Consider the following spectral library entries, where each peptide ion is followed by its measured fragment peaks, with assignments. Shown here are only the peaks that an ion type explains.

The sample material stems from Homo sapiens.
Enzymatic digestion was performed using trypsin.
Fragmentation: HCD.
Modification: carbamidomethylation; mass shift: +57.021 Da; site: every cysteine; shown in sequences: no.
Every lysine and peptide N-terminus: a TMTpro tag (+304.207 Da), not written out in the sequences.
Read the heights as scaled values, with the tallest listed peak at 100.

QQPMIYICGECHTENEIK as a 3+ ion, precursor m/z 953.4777
110.071	90	imm. H
136.076	30	imm. Y
305.214	41	tag ion
433.275	44	b1+
451.321	100	y1+
533.335	14	a2+
561.333	67	b2+
564.407	36	y2+
693.446	13	y3+
789.429	38	b4+
807.494	11	y4+
902.510	36	b5+
936.538	12	y5+
1037.582	23	y6+
1065.576	31	b6+
Confidence: 0.99